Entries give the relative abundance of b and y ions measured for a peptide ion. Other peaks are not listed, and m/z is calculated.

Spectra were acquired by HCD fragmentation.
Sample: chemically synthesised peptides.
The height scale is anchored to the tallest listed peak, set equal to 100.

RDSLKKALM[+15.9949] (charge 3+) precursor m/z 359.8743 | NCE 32
#1 166.053,53% <y(1)+>
#2 272.135,59% <b(2)+>
#3 279.137,11% <y(2)+>
#4 359.167,100% <b(3)+>
#5 364.724,13% <b(6)++>
#6 400.243,30% <b(7)++>
#7 456.785,11% <b(8)++>
#8 472.251,27% <b(4)+>
#9 478.269,14% <y(4)+>
#10 600.346,28% <b(5)+>
#11 606.364,11% <y(5)+>
#12 728.441,6% <b(6)+>

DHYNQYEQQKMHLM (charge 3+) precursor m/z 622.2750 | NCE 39
#1 150.058,12% <y(1)+>
#2 253.093,100% <b(2)+>
#3 263.142,11% <y(2)+>
#4 265.603,3% <b(4)++>
#5 329.633,3% <b(5)++>
#6 330.172,3% <y(5)++>
#7 400.201,19% <y(3)+>
#8 416.156,30% <b(3)+>
#9 530.199,20% <b(4)+>
#10 531.242,6% <y(4)+>
#11 658.258,38% <b(5)+>
#12 659.337,3% <y(5)+>
#13 733.312,2% <b(11)++>
#14 787.395,3% <y(6)+>
#15 821.321,9% <b(6)+>
#16 915.454,2% <y(7)+>
#17 950.364,7% <b(7)+>
#18 1044.496,2% <y(8)+>
#19 1078.422,2% <b(8)+>
#20 1206.481,2% <b(9)+>

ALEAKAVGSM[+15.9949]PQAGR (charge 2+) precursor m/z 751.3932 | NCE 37
#1 175.119,14% <y(1)+>
#2 185.128,100% <b(2)+>
#3 232.140,8% <y(2)+>
#4 303.178,12% <y(3)+>
#5 314.171,80% <b(3)+>
#6 385.208,28% <b(4)+>
#7 513.303,12% <b(5)+>
#8 528.289,54% <y(5)+>
#9 559.293,14% <y(11)++>
#10 584.340,52% <b(6)+>
#11 594.811,8% <y(12)++>
#12 675.324,4% <y(6)+>
#13 683.409,14% <b(7)+>
#14 740.430,2% <b(8)+>
#15 762.356,12% <y(7)+>
#16 819.378,70% <y(8)+>
#17 918.446,54% <y(9)+>
#18 989.483,72% <y(10)+>
#19 1117.578,14% <y(11)+>
#20 1188.615,6% <y(12)+>
#21 1317.658,2% <y(13)+>

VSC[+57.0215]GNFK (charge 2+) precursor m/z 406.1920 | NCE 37
#1 147.113,56% <y(1)+>
#2 187.108,28% <b(2)+>
#3 294.181,100% <y(2)+>
#4 313.142,9% <y(5)++>
#5 408.224,27% <y(3)+>
#6 465.246,89% <y(4)+>
#7 625.276,52% <y(5)+>
#8 712.308,80% <y(6)+>

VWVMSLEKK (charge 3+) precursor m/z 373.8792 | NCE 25
#1 138.108,1% <y(2)++>
#2 147.113,11% <y(1)+>
#3 275.208,27% <y(2)+>
#4 286.155,59% <b(2)+>
#5 302.687,3% <y(5)++>
#6 368.207,18% <y(6)++>
#7 385.223,10% <b(3)+>
#8 404.250,13% <y(3)+>
#9 417.741,62% <y(7)++>
#10 510.781,48% <y(8)++>
#11 516.264,1% <b(4)+>
#12 517.334,13% <y(4)+>
#13 603.296,1% <b(5)+>
#14 604.366,93% <y(5)+>
#15 735.407,100% <y(6)+>
#16 834.475,17% <y(7)+>

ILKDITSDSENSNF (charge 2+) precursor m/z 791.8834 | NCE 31
#1 166.086,35% <y(1)+>
#2 227.175,52% <b(2)+>
#3 280.129,77% <y(2)+>
#4 355.270,13% <b(3)+>
#5 367.161,22% <y(3)+>
#6 470.297,88% <b(4)+>
#7 481.204,11% <y(4)+>
#8 487.264,8% <b(9)++>
#9 551.785,10% <b(10)++>
#10 583.381,100% <b(5)+>
#11 608.806,17% <b(11)++>
#12 652.322,30% <b(12)++>
#13 684.429,65% <b(6)+>
#14 771.461,22% <b(7)+>
#15 886.488,57% <b(8)+>
#16 899.338,9% <y(8)+>
#17 973.520,25% <b(9)+>
#18 1000.385,11% <y(9)+>
#19 1102.563,58% <b(10)+>
#20 1216.606,41% <b(11)+>
#21 1303.638,30% <b(12)+>
#22 1356.591,21% <y(12)+>
#23 1417.681,11% <b(13)+>

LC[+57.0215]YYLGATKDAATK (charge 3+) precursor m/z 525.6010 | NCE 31
#1 147.113,16% <y(1)+>
#2 248.160,13% <y(2)+>
#3 274.122,45% <b(2)+>
#4 319.198,2% <y(3)+>
#5 367.706,5% <y(7)++>
#6 390.235,17% <y(4)+>
#7 403.224,3% <y(8)++>
#8 431.735,22% <y(9)++>
#9 437.185,7% <b(3)+>
#10 488.277,47% <y(10)++>
#11 505.262,14% <y(5)+>
#12 569.809,48% <y(11)++>
#13 600.249,6% <b(4)+>
#14 633.357,9% <y(6)+>
#15 651.340,91% <y(12)++>
#16 664.321,3% <b(12)++>
#17 731.356,65% <y(13)++>
#18 734.404,20% <y(7)+>
#19 805.441,14% <y(8)+>
#20 862.463,100% <y(9)+>
#21 975.547,63% <y(10)+>
#22 1138.610,20% <y(11)+>

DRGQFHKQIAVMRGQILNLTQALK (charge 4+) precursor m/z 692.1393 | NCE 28
#1 147.113,33% <y(1)+>
#2 435.222,100% <b(7)++>
#3 499.252,67% <b(8)++>
#4 675.738,67% <y(18)+++>
#5 741.343,33% <b(6)+>
#6 828.485,67% <y(15)++>
#7 885.027,67% <y(16)++>
#8 949.056,100% <y(17)++>

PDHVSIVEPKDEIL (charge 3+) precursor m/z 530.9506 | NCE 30
#1 132.102,100% <y(1)+>
#2 213.087,2% <b(2)+>
#3 245.186,6% <y(2)+>
#4 268.627,6% <b(5)++>
#5 325.169,3% <b(6)++>
#6 350.146,25% <b(3)+>
#7 357.705,8% <y(6)++>
#8 374.703,5% <b(7)++>
#9 422.227,2% <y(7)++>
#10 439.224,4% <b(8)++>
#11 449.214,29% <b(4)+>
#12 536.246,31% <b(5)+>
#13 609.312,13% <b(11)++>
#14 617.350,5% <y(5)+>
#15 649.330,39% <b(6)+>
#16 673.833,53% <b(12)++>
#17 714.403,43% <y(6)+>
#18 730.375,14% <b(13)++>
#19 748.399,33% <b(7)+>
#20 843.446,8% <y(7)+>
#21 877.441,36% <b(8)+>